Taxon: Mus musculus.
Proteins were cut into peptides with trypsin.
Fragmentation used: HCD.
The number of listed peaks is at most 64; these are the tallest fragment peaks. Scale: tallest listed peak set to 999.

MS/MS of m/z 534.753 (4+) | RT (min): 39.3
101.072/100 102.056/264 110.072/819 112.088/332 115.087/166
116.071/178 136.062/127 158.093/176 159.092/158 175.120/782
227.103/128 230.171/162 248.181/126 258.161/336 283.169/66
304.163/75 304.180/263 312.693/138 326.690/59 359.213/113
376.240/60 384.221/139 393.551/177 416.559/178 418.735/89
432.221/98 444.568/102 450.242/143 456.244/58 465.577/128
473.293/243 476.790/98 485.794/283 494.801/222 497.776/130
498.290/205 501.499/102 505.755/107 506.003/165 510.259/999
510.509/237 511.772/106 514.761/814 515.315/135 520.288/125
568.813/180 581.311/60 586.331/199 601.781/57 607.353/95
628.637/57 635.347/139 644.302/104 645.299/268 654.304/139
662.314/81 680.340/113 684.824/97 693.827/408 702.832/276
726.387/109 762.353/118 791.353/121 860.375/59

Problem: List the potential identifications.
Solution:
- (tmt)-ERHPSWRS(ph)EETQER: 90%
- (tmt)-ERHPSWRSEET(ph)QER: 5%
The doubt is over which residue is modified.

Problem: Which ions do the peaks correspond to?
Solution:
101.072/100 [imm(Q)] 102.056/264 [imm(E)] 110.072/819 [imm(H)] 112.088/332 [imm(R-NH3)] 115.087/166 [unknown]
116.071/178 [unknown] 136.062/127 [unknown] 158.093/176 [y1-NH3] 159.092/158 [imm(W)] 175.120/782 [y1]
227.103/128 [unknown] 230.171/162 [cleaved tag] 248.181/126 [unknown] 258.161/336 [b2^2+] 283.169/66 [unknown]
304.163/75 [y2] 304.180/263 [unknown] 312.693/138 [unknown] 326.690/59 [b3^2+] 359.213/113 [b1]
376.240/60 [unknown] 384.221/139 [unknown] 393.551/177 [b7^3+] 416.559/178 [unknown] 418.735/89 [b5^2+]
432.221/98 [y3] 444.568/102 [unknown] 450.242/143 [unknown] 456.244/58 [unknown] 465.577/128 [unknown]
473.293/243 [unknown] 476.790/98 [unknown] 485.794/283 [unknown] 494.801/222 [unknown] 497.776/130 [unknown]
498.290/205 [b2-NH3] 501.499/102 [unknown] 505.755/107 [unknown] 506.003/165 [unknown] 510.259/999 [precursor-H3PO4^4+]
510.509/237 [precursor-H3PO4^4+ isotope] 511.772/106 [b6^2+] 514.761/814 [unknown] 515.315/135 [b2] 520.288/125 [unknown]
568.813/180 [unknown] 581.311/60 [b7-NH3^2+] 586.331/199 [unknown] 601.781/57 [y9-H3PO4^2+] 607.353/95 [unknown]
628.637/57 [unknown] 635.347/139 [b3-NH3] 644.302/104 [y5-H2O] 645.299/268 [y10-H3PO4^2+] 654.304/139 [unknown]
662.314/81 [y5] 680.340/113 [unknown] 684.824/97 [unknown] 693.827/408 [y11-H3PO4^2+] 702.832/276 [unknown]
726.387/109 [unknown] 762.353/118 [y12-H3PO4^2+] 791.353/121 [y6] 860.375/59 [y7-H3PO4]

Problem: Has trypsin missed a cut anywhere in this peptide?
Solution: 2 missed, following R2 and R7.